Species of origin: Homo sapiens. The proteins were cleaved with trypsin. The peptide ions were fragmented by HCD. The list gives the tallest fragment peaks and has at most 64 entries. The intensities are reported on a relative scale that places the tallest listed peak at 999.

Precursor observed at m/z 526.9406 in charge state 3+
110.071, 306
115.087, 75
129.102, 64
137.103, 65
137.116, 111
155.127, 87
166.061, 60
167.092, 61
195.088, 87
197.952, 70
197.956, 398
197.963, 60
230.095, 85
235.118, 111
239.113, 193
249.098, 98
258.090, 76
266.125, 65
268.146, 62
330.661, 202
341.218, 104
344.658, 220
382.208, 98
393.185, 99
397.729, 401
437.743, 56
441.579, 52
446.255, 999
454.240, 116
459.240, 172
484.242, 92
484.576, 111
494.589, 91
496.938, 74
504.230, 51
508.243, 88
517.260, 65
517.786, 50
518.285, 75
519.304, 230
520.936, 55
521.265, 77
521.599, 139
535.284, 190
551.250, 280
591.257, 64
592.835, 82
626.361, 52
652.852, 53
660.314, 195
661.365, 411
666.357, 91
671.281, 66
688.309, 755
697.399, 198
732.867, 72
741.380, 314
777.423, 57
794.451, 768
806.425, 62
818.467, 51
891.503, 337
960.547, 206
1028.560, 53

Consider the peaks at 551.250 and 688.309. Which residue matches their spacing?
That is a gap of 137.059, so it matches histidine (H) (residue mass 137.059).

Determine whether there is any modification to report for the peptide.
Yes, this peptide carries carbamidomethylation on C2.

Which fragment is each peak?
110.071 -> imm H; 129.102 -> y1-H2O; 230.095 -> a2; 235.118 -> internal-HP; 258.090 -> b2; 341.218 -> y3; 344.658 -> b5 2+; 393.185 -> b6 2+; 397.729 -> y7 2+; 437.743 -> y8-NH3 2+; 446.255 -> y8 2+; 454.240 -> internal-PAER; 494.589 -> y12 3+; 520.936 -> parent-H2O 3+; 521.265 -> parent-NH3 3+; 521.599 -> parent-NH3 3+ 13C; 551.250 -> b4; 591.257 -> internal-C[+57.0215]HRH; 592.835 -> y10 2+; 626.361 -> y5; 652.852 -> y11-NH3 2+; 660.314 -> a5; 661.365 -> y11 2+; 671.281 -> b5-NH3; 688.309 -> b5; 697.399 -> y6; 732.867 -> y12-NH3 2+; 741.380 -> y12 2+; 777.423 -> y7-NH3; 794.451 -> y7; 891.503 -> y8; 1028.560 -> y9

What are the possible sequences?
PC[+57.0215]HRHPPAERPPK
Assignment confidence: firm